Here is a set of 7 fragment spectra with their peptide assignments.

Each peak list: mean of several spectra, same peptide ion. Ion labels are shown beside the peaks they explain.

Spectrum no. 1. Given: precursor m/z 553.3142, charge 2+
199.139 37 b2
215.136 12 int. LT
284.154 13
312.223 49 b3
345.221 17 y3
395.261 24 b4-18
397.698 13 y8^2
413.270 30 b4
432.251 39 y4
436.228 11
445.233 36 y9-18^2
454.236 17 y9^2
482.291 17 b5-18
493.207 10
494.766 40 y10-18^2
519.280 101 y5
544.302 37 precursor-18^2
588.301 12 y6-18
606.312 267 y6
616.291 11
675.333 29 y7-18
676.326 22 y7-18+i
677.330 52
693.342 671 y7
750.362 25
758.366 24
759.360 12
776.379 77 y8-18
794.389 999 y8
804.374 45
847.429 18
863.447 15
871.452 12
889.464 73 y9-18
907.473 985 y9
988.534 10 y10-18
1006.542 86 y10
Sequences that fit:
1. VVLTSSSSAVR: confident
Modified residues: none; Share of listed intensity explained: 94%; Bond coverage: 8 of 10; Order not fixed by the main ion series: A9-R11

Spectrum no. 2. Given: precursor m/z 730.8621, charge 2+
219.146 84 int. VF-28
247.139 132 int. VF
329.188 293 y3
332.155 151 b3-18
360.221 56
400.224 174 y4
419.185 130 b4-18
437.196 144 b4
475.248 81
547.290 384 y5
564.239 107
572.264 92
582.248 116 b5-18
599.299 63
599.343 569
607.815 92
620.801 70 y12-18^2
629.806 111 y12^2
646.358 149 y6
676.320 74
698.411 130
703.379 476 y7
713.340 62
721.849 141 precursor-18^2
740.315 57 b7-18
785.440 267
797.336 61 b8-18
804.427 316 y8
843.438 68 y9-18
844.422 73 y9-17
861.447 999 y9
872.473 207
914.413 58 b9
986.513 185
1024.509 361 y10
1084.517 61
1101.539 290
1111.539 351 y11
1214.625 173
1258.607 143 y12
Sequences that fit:
1. TTFSYGTGVFAPGR: confident
Modified residues: none; Share of listed intensity explained: 67%; Bond coverage: 10 of 13; Order not fixed by the main ion series: P12-R14

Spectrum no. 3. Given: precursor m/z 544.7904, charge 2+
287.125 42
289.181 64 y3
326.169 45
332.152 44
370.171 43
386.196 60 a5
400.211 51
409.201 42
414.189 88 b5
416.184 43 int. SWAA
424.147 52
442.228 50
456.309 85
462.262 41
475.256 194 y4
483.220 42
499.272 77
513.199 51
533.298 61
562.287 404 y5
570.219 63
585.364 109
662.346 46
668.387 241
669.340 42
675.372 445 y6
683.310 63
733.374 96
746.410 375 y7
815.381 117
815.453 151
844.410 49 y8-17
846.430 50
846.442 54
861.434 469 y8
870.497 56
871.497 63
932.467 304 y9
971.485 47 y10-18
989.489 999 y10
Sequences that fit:
1. VGADALSWAAK: confident
Modified residues: none; Share of listed intensity explained: 65%; Bond coverage: 8 of 10; Order not fixed by the main ion series: A9-K11

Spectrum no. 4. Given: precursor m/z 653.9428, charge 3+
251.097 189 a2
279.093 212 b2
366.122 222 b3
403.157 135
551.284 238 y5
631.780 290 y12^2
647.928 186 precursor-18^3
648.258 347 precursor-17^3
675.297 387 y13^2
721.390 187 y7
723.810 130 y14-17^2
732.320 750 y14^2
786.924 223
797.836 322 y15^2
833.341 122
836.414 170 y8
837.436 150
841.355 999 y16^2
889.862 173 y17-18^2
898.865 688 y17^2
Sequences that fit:
1. YDSMNSSSDHDGIGTFAR: confident
Modified residues: none; Share of listed intensity explained: 90%; Bond coverage: 9 of 17; Order not fixed by the main ion series: S7-H10, G12-I13, G14-R18

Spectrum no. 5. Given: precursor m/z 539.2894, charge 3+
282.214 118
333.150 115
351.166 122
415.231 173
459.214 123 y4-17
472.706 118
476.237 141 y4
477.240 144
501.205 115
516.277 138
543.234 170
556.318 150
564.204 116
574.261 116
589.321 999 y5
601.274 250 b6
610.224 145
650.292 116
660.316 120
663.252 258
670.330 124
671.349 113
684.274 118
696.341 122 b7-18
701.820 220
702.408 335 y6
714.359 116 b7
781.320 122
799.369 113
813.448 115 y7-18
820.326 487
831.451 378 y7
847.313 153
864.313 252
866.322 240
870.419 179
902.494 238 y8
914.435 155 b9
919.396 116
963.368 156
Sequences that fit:
1. VLGDESIAELLTNNK: probable
Modified residues: none; Share of listed intensity explained: 39%; Bond coverage: 6 of 14; Order not fixed by the main ion series: V1-S6, T12-K15

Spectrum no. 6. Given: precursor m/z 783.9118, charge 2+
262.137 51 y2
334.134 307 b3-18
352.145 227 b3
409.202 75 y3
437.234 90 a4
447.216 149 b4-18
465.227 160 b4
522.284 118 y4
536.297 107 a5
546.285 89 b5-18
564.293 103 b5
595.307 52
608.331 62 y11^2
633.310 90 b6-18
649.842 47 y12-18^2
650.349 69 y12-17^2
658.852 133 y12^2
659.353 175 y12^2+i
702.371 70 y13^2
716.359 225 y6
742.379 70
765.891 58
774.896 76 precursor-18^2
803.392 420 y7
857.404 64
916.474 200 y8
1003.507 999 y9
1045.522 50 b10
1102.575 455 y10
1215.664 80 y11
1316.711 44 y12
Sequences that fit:
1. YSTLVSLSGHLFDK: confident
Modified residues: none; Share of listed intensity explained: 95%; Bond coverage: 11 of 13; Order not fixed by the main ion series: G9-H10, D13-K14

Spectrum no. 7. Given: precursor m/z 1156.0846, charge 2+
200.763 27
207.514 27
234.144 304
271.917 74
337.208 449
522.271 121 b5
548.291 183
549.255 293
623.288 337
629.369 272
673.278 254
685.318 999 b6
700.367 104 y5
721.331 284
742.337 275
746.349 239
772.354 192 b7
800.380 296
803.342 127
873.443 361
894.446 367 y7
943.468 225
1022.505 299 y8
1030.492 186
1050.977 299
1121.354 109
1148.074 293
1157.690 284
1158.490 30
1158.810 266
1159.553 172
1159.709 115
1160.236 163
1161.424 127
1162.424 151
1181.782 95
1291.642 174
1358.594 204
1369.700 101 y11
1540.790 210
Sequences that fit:
1. VHVDAYSVASFIQGHEWIPR: probable
Modified residues: none; Share of listed intensity explained: 24%; Bond coverage: 7 of 19; Order not fixed by the main ion series: V1-A5, V8-A9, S10-I12, G14-H15, E16-R20

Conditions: Sample species: Zea mays. Fragmentation by CID.